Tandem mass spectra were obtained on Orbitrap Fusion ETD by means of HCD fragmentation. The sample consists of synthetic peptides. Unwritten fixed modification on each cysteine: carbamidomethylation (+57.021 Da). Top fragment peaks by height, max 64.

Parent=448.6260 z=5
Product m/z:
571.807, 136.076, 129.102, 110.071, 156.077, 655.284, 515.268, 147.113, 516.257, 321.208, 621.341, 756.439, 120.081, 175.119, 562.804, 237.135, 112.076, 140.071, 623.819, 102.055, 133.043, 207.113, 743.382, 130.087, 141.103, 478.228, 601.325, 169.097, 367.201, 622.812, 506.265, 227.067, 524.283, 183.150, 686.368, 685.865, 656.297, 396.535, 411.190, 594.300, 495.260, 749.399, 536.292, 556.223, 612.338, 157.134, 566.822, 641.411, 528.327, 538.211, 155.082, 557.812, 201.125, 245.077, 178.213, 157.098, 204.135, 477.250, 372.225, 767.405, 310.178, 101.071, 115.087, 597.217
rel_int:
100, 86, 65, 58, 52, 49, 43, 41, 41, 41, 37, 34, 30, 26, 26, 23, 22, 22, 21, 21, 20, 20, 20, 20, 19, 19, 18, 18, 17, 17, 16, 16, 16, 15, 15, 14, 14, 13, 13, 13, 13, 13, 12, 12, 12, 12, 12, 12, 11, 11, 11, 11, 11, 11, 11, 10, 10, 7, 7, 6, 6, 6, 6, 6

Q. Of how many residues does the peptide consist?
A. 20 amino acid residues.

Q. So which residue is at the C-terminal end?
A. That is lysine (K).

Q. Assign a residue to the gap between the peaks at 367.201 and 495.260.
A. The two peaks differ by 128.059; this matches glutamine (Q), residue mass 128.059.

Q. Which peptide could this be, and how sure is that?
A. APQHKGHTTALVEDVCQGYK
Assignment confidence: very high, 99%
Other candidates: none close

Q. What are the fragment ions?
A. y(1) +K (147.113), y(2) +Y (310.178), y(3) +G (367.201), y(4) +Q (495.260), y(5) +C (655.284), b(2) +AP (169.097), b(6)^3 (207.113), b(10)^2 (515.268), b(11)^2 +L (571.807), b(12)^2 +V (621.341), b(13)^2 +E (685.865), b(14)^2 +D (743.382), y(1)-18 (129.102), y(1)-17 (130.087), y(4)-18 (477.250), y(4)-17 (478.228), b(6)-18 (601.325), b(10)-18^2 (506.265), b(11)-18^2 (562.804), b(12)-18^2 (612.338), a(2) (141.103), ED-18 internal (227.067), ED internal (245.077), imm Q (101.071), imm E (102.055), imm H (110.071), imm C(cam) (133.043), imm Y (136.076), y(5) 13C (656.297), b(13)^2 13C (686.368)